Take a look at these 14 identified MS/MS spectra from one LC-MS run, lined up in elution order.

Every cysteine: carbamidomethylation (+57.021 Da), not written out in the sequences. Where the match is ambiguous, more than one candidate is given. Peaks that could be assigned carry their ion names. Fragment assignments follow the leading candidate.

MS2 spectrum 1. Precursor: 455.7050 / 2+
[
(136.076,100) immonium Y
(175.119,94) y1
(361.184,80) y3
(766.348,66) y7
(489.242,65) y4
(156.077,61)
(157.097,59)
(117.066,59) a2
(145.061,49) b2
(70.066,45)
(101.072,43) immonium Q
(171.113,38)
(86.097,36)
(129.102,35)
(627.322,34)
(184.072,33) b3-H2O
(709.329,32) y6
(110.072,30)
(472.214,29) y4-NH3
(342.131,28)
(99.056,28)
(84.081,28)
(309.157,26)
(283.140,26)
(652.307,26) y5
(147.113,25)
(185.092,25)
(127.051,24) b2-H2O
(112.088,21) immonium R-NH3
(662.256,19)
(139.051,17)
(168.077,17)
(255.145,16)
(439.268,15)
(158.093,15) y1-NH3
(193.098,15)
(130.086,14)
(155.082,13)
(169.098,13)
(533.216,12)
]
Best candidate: GSGGYQGER
Probability correct: 0.99
Close rivals: none in contention
Theoretical neutral mass: 909.3941 Da
Intensity explained: 52%
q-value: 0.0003
Neutral mass: 909.395 Da

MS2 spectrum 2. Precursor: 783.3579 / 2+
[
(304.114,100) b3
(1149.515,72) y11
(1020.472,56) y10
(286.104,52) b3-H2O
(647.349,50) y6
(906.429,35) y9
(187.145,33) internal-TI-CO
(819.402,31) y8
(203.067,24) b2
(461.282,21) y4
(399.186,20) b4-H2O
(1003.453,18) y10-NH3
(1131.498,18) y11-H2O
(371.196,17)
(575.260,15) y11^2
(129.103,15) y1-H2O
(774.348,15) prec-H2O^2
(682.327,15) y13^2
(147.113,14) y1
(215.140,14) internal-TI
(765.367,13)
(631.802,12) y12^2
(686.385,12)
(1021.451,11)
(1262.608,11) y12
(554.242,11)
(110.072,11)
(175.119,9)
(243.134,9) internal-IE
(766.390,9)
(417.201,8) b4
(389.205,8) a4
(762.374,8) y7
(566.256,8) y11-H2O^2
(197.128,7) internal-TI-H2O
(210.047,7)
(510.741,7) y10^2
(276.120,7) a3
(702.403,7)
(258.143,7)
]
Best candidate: SDTIENSGDGETRGK
Probability correct: 0.99
Close rivals: none in contention
Theoretical neutral mass: 1564.6965 Da
Intensity explained: 86%
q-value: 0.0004
Neutral mass: 1564.701 Da

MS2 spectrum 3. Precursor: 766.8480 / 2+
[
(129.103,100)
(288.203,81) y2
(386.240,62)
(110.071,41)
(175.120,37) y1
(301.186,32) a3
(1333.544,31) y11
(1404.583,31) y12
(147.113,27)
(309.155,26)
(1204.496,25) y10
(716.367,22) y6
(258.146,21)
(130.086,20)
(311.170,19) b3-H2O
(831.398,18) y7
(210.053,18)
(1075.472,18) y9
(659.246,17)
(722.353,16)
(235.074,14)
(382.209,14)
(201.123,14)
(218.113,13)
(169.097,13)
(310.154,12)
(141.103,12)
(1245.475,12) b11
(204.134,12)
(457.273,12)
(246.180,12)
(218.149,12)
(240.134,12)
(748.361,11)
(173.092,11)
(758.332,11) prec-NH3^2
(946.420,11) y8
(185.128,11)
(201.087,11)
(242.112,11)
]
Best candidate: KAEEEDDAQNDIR
Probability correct: 0.99
Close rivals: none in contention
Theoretical neutral mass: 1531.6750 Da
Intensity explained: 39%
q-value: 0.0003
Neutral mass: 1531.681 Da

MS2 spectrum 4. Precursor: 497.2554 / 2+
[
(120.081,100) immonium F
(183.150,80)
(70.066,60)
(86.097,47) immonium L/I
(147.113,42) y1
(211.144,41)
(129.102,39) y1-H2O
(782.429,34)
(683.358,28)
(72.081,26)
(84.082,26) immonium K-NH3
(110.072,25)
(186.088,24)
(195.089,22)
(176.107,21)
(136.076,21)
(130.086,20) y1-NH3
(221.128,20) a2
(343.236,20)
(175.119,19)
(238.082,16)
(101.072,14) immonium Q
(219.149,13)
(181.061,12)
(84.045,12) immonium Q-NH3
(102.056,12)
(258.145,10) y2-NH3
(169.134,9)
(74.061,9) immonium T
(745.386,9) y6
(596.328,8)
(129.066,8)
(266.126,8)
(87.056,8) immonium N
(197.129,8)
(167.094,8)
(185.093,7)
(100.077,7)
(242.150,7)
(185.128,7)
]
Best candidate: FTDQNLQK
Probability correct: 0.90
Close rivals: none in contention
Theoretical neutral mass: 992.4927 Da
Intensity explained: 39%
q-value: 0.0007
Neutral mass: 992.496 Da

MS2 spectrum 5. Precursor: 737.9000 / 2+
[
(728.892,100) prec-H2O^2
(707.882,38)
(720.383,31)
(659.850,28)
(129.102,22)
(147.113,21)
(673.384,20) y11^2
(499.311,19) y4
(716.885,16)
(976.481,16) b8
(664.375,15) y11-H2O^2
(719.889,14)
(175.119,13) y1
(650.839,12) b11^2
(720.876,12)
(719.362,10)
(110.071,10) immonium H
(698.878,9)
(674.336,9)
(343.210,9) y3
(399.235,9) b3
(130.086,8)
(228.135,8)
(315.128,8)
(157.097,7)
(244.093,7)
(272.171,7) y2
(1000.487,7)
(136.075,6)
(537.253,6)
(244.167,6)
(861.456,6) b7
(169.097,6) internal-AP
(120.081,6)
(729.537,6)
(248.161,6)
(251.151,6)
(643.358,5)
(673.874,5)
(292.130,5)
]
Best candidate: EIRVPHEDRAPR
Probability correct: 0.99
Close rivals: none in contention
Theoretical neutral mass: 1473.7801 Da
Intensity explained: 43%
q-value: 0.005
Neutral mass: 1473.785 Da

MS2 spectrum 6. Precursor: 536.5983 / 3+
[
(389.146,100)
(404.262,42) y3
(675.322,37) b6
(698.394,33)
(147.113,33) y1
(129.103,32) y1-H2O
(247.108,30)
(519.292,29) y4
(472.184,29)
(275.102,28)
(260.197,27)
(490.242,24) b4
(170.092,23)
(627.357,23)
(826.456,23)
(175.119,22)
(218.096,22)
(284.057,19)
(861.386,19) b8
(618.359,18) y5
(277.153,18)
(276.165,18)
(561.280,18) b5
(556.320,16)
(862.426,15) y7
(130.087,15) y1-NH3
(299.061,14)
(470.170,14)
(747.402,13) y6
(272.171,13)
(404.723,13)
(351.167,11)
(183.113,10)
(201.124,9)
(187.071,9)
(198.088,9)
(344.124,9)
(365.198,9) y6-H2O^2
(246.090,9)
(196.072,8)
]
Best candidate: ARFDANADEVDTRK
Probability correct: 0.99
Close rivals: none in contention
Theoretical neutral mass: 1606.7699 Da
Intensity explained: 35%
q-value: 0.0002
Neutral mass: 1606.773 Da

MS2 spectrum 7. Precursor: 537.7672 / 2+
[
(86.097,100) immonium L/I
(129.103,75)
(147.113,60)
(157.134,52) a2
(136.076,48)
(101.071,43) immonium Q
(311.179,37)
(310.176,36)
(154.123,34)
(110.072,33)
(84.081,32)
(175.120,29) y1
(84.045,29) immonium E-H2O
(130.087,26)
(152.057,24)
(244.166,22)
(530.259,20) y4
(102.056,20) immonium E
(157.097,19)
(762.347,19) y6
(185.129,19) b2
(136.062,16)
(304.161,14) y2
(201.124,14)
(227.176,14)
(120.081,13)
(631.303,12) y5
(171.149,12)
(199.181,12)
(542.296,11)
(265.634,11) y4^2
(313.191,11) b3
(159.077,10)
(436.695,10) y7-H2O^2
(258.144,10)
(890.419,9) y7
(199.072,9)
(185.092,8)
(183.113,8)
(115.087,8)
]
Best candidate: LAQMTPEER
Probability correct: 0.99
Close rivals: none in contention
Theoretical neutral mass: 1073.5175 Da
Intensity explained: 40%
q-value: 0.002
Neutral mass: 1073.520 Da

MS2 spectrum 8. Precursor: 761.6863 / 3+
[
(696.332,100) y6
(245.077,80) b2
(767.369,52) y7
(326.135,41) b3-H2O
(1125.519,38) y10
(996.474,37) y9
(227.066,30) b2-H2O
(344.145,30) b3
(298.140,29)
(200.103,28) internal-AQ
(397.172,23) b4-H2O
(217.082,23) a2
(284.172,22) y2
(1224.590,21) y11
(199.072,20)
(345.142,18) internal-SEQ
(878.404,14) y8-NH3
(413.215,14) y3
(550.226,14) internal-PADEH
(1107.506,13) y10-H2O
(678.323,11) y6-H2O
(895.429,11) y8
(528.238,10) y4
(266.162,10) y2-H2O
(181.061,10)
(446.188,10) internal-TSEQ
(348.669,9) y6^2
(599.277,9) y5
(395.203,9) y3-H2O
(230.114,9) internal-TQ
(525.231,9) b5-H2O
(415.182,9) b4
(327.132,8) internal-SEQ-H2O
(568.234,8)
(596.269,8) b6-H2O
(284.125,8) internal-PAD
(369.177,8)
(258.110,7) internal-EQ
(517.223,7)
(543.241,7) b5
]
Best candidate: EDVAQATSEQVETQAPADEHK
Probability correct: 0.99
Close rivals: none in contention
Theoretical neutral mass: 2282.0299 Da
Intensity explained: 90%
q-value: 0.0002
Neutral mass: 2282.037 Da

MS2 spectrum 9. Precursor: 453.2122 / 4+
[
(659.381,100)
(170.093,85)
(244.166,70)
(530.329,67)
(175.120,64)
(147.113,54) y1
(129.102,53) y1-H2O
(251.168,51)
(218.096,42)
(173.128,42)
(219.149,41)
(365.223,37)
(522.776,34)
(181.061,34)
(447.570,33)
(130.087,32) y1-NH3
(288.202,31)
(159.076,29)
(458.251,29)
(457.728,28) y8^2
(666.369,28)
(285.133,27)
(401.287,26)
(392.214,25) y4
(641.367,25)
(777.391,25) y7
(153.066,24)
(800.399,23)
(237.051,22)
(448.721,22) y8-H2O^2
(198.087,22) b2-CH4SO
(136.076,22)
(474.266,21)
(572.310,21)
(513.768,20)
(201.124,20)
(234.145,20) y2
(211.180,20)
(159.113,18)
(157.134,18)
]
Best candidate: NM(+15.99)DATTVFHTFHTGSK
Probability correct: 0.90
Close rivals: none in contention
Theoretical neutral mass: 1808.8152 Da
Intensity explained: 20%
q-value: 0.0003
Neutral mass: 1808.820 Da

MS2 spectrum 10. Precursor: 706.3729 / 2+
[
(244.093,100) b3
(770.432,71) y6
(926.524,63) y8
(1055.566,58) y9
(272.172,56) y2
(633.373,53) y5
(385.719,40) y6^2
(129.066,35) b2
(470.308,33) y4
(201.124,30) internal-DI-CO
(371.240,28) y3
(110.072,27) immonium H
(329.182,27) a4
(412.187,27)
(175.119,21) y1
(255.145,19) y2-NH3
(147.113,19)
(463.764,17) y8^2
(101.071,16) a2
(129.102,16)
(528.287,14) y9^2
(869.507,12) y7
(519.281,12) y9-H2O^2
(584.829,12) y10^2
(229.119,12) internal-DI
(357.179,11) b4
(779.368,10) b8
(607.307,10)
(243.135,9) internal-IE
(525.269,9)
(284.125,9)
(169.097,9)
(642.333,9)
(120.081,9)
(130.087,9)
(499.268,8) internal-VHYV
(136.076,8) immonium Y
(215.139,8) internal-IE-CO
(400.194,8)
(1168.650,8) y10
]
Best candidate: GADIEGVHYVVPR
Probability correct: 0.99
Close rivals: none in contention
Theoretical neutral mass: 1410.7256 Da
Intensity explained: 86%
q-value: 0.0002
Neutral mass: 1410.731 Da

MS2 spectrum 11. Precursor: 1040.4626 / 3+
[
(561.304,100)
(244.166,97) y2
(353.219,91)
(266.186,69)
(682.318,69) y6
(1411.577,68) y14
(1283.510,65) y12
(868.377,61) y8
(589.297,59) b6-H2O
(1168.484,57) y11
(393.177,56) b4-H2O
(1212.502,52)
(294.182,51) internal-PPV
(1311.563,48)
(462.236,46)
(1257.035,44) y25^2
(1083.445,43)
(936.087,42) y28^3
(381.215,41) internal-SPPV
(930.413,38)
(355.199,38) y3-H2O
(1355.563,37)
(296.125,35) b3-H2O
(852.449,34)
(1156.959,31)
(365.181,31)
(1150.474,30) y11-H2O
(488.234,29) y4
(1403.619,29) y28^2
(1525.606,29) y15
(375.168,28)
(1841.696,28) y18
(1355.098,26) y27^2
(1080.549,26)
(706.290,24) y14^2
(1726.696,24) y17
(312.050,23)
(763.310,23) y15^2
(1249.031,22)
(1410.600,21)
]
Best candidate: EPSPPVSLAATDLDSNNGADEGNGEGHDEPK
Probability correct: 0.90
Close rivals: none in contention
Theoretical neutral mass: 3118.3599 Da
Intensity explained: 58%
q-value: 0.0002
Neutral mass: 3118.366 Da

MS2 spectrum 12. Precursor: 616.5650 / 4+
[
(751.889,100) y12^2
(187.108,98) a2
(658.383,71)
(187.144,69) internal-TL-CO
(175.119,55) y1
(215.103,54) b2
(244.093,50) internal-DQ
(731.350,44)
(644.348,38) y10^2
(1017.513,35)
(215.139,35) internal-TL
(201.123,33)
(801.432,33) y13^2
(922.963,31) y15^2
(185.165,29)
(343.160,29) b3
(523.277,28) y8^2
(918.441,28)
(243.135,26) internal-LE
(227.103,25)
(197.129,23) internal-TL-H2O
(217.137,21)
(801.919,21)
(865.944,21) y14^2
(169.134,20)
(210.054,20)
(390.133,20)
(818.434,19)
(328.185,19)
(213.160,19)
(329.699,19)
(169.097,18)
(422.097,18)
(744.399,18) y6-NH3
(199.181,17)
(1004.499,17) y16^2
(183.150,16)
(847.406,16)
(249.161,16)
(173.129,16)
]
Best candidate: VDQLYNEVSQLEFHTDTLRR
Probability correct: 0.99
Close rivals: none in contention
Theoretical neutral mass: 2462.2190 Da
Intensity explained: 56%
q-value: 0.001
Neutral mass: 2462.231 Da

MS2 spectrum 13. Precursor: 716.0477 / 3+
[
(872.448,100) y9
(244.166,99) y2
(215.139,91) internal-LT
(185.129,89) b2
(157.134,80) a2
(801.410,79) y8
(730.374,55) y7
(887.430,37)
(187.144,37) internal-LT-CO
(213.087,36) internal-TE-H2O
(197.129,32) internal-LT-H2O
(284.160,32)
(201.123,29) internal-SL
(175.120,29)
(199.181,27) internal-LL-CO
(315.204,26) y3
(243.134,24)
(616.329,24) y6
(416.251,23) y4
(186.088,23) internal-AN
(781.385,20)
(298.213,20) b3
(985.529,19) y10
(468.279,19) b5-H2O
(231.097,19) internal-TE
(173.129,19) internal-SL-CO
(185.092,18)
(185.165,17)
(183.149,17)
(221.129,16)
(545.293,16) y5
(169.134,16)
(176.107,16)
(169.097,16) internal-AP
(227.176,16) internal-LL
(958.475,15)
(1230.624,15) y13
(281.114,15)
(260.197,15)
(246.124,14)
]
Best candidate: ALLTSLSTEGSTLAANAETAPK
Probability correct: 0.99
Close rivals: none in contention
Theoretical neutral mass: 2145.1165 Da
Intensity explained: 77%
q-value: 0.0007
Neutral mass: 2145.121 Da

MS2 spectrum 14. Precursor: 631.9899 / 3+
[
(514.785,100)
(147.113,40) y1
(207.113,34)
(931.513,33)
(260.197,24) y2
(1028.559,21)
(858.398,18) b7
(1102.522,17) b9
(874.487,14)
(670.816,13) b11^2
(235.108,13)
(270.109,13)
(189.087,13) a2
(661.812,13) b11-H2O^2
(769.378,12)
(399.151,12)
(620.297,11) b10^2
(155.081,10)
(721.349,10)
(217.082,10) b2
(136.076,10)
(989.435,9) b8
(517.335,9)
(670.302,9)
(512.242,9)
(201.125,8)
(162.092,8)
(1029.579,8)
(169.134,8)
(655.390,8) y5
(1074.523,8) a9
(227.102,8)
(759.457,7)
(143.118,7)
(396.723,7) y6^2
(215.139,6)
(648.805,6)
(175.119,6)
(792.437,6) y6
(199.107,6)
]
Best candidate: SEEQRLDMLHTFFLK
Probability correct: 0.99
Close rivals: none in contention
Theoretical neutral mass: 1892.9455 Da
Intensity explained: 34%
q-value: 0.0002
Neutral mass: 1892.948 Da

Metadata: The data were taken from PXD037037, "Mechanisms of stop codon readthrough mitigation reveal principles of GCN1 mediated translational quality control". The study's record names Caenorhabditis elegans and Homo sapiens. Digest: trypsin. Fragmentation was carried out by HCD, with Q Exactive HF as the instrument.